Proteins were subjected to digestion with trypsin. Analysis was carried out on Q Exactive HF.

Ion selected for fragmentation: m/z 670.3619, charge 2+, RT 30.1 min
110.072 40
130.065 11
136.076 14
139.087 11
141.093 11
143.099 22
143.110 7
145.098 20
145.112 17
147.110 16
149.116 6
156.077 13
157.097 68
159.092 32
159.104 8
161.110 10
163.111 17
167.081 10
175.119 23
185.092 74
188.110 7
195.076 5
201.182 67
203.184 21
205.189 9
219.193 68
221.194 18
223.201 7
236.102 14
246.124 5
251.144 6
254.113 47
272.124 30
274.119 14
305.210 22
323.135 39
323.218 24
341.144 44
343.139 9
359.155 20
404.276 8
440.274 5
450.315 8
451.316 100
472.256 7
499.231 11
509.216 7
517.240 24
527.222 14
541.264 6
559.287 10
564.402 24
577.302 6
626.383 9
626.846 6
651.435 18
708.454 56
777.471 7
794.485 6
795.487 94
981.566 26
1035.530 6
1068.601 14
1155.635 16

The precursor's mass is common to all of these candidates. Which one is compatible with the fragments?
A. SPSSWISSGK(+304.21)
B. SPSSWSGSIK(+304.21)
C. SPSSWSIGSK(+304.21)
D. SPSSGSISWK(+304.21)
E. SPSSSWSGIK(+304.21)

Answer: B
For the b and y ions, the match counts are 9 for A, 12 for B, 10 for C, 8 for D and 10 for E.

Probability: 99%
What each peak is:
157.097 a2
159.092 immonium W
167.081 b2-H2O
185.092 b2
246.124 int(SW-CO)
254.113 b3-H2O
272.124 b3
274.119 int(SW)
305.210 tag ion
341.144 b4-H2O
359.155 b4
451.316 y1
527.222 b5-H2O
564.402 y2
626.846 y9(2+)
651.435 y3
708.454 y4
777.471 y5-H2O
795.487 y5
981.566 y6
1068.601 y7
1155.635 y8